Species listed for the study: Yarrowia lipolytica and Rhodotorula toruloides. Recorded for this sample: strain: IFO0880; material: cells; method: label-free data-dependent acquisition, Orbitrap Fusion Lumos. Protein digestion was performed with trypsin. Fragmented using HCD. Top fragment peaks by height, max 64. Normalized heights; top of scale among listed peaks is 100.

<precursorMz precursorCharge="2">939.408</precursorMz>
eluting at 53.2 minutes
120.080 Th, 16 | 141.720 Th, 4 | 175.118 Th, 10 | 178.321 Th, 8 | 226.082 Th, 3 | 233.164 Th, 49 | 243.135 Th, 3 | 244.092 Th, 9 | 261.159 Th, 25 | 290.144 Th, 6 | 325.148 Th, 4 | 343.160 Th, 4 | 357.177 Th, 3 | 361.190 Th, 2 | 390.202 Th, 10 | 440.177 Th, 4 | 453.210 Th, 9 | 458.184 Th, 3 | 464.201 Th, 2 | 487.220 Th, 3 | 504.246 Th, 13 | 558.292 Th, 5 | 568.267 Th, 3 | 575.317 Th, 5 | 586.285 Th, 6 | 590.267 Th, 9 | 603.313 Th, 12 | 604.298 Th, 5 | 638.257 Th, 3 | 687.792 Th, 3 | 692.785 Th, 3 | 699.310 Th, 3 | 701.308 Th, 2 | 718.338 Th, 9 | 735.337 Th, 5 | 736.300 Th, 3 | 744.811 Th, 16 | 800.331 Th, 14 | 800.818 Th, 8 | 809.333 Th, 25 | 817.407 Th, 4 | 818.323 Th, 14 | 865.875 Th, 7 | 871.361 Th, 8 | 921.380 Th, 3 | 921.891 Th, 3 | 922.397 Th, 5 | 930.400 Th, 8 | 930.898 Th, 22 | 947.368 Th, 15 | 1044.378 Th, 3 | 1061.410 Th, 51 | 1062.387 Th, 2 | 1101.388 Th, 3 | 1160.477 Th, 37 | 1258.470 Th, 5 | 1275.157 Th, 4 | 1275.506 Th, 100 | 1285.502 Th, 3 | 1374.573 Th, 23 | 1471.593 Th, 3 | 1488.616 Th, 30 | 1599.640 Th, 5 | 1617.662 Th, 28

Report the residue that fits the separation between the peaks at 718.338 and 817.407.
A gap of 99.069 fits valine (V), residue mass 99.068.

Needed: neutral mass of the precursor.
1876.801 Da. Working: subtract the proton mass 1.00728 from the m/z, then multiply by 2.

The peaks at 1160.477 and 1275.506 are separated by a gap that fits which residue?
Observed difference: 115.029. Matching residue: aspartate (D). Residue mass: 115.027.

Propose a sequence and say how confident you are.
FIENVDVNEC(nem)HYDR 99%

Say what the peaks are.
{"175.118": "y1", "290.144": "y2", "453.210": "y3", "590.267": "y4", "818.323": "y5", "947.368": "y6", "1061.410": "y7", "1160.477": "y8", "1275.506": "y9", "638.257": "y9++", "1374.573": "y10", "687.792": "y10++", "1488.616": "y11", "744.811": "y11++", "1617.662": "y12", "809.333": "y12++", "865.875": "y13++", "261.159": "b2", "390.202": "b3", "504.246": "b4", "603.313": "b5", "718.338": "b6", "817.407": "b7", "1044.378": "y7-NH3", "1258.470": "y9-NH3", "1471.593": "y11-NH3", "736.300": "y11-NH3++", "1599.640": "y12-H2O", "800.331": "y12-H2O++", "800.818": "y12-NH3++", "487.220": "b4-NH3", "586.285": "b5-NH3", "701.308": "b6-NH3", "233.164": "a2", "575.317": "a5", "930.400": "p-H2O++", "930.898": "p-NH3++", "226.082": "internal EN-H2O", "243.135": "internal IE", "244.092": "internal EN", "325.148": "internal ENV-H2O", "343.160": "internal ENV", "357.177": "internal IEN", "458.184": "internal ENVD", "120.080": "imm(F)"}

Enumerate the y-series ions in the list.
y1, y2, y3, y4, y5, y6, y7, y8, y9, y10, y11, y12 and y13.

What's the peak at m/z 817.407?
It is b7 at m/z 817.407: the first 7 residues (FIENVDV), charge 1+.